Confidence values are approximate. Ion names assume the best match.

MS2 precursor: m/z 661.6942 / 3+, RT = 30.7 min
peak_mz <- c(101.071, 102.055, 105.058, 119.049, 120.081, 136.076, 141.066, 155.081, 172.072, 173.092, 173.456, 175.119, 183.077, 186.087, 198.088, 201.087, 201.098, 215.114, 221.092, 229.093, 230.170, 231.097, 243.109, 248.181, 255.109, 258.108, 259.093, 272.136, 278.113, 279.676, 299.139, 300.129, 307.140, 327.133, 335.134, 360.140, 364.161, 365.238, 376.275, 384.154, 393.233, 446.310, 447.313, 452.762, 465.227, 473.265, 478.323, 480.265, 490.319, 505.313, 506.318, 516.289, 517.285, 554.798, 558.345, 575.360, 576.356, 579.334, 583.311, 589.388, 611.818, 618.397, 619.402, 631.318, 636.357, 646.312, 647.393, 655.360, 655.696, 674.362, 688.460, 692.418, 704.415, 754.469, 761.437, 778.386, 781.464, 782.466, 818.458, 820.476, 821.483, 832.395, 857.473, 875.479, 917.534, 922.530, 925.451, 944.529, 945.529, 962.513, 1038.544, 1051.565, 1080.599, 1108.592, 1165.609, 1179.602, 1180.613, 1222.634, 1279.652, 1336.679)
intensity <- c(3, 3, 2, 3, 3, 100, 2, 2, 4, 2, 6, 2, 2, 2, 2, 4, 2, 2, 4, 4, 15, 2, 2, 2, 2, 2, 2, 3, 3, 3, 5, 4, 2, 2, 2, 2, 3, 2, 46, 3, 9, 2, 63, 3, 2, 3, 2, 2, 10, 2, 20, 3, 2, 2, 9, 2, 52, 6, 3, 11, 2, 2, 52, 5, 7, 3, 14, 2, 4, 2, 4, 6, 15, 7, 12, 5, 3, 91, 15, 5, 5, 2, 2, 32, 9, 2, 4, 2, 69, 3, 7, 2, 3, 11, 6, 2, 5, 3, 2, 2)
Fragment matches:
102.055 imm(E)
136.076 imm(Y)
172.072 internal GGG
173.092 internal AE-CO
183.077 internal AE-H2O
186.087 internal GGA
201.087 internal AE
221.092 internal YG
229.093 internal GGGG
230.170 cleaved tag
243.109 internal GGGA
258.108 internal GAE
278.113 internal YGG
279.676 y3-H2O 2+
299.139 internal YY-CO
327.133 internal YY
335.134 internal YGGG
365.238 a1
376.275 y1
384.154 internal YYG
393.233 b1
447.313 y2
478.323 a2
506.318 b2
558.345 y3-H2O
576.356 y3
619.402 b3
647.393 y4
655.696 precursor-H2O 3+
704.415 y5
754.469 a4
761.437 y6
782.466 b4
818.458 y7
857.473 y8-H2O
875.479 y8
917.534 a5
945.529 b5
1038.544 y9
1080.599 a6
1108.592 b6
1165.609 b7
1222.634 b8
1279.652 b9
1336.679 b10
Suggested sequence: (tmt)-YLLYYYGGGGAEAK(tmt) [0.99]
Mass error: +2.7 ppm
Intensity explained: 81%
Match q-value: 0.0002
Taxon: Homo sapiens
Stretches of unproven order: none

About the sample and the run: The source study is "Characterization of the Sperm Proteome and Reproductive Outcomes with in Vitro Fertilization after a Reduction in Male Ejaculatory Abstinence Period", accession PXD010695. Derived from Homo sapiens. Recorded for this sample: material: sperm from semen; clinical group: normal. Proteins were digested with trypsin. Instrument used: Orbitrap Fusion. Fragmentation used: HCD.